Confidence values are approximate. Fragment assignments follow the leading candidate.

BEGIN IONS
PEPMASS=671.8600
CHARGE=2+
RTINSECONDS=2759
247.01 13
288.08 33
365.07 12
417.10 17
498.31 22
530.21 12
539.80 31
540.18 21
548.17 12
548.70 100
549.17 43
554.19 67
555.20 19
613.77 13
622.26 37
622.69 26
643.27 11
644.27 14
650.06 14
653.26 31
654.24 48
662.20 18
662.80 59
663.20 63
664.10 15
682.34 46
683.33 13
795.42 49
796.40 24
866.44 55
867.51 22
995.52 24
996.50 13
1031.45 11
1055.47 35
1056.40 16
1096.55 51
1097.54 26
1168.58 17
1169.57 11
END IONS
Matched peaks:
288.08	y2 +LR
417.10	y3 +E
554.19	y4 +H
682.34	y5 +Q
795.42	y6 +L
866.44	y7 +A
995.52	y8 +E
498.31	y8^2+
1096.55	y9 +T
548.70	y9^2+
622.26	y10^2+ +F
247.01	b2 +VF
548.17	b5 +TEA
1055.47	b9
1168.58	b10 +L
530.21	b5-H2O
643.27	b6-H2O
663.20	parent-H2O^2+
555.20	y4 iso1
683.33	y5 iso1
796.40	y6 iso1
867.51	y7 iso1
996.50	y8 iso1
1056.40	b9 iso1
1097.54	y9 iso1
1169.57	b10 iso1
Best hit: VFTEALQHELR
Probability correct: 0.99
Modified residues: none
Intensity explained: 69%
Backbone bonds with an ion: 10 of 10
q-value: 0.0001
Residues whose order the peaks leave open: none

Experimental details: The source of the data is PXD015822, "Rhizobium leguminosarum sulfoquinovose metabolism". Species of origin: Rhizobium cf. leguminosarum. The sample: material: whole cell lysate; treatment: sulfoquinovose. Proteolysis: trypsin. Fragmentation: CID; instrument: LTQ Orbitrap Elite. Low-resolution MS/MS; allow 0.5 m/z on fragment masses.